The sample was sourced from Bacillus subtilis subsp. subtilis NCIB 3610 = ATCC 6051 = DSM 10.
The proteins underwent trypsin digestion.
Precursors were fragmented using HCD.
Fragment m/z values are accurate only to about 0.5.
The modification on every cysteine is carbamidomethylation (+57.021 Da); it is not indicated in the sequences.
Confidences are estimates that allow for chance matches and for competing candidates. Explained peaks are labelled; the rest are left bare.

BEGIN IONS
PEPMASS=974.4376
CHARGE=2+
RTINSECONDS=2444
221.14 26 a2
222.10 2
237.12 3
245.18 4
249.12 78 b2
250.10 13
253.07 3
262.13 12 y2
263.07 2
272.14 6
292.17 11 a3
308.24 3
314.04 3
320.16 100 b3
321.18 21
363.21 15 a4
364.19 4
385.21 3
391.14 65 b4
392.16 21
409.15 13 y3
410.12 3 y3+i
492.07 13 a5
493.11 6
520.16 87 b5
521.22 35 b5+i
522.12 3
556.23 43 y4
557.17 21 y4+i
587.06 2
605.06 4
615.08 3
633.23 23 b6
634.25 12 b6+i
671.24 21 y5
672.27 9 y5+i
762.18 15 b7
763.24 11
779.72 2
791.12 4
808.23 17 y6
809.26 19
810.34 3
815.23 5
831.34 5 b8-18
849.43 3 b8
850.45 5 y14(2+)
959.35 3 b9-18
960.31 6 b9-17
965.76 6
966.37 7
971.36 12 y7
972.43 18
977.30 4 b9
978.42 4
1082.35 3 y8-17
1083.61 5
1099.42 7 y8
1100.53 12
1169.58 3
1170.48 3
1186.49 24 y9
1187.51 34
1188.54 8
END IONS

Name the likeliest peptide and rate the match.
(pyro)-QHAAELESQYHDFFSR
Confidence: 0.99

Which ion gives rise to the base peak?
Ion b3 is the peak at m/z 320.16: the first 3 residues (QHA), charge 1+.

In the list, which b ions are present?
b2, b3, b4, b5, b6, b7, b8 and b9.

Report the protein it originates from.
Uncharacterized protein YisT (yisT, O07939), residues 86 to 101.

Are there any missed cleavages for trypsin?
None present.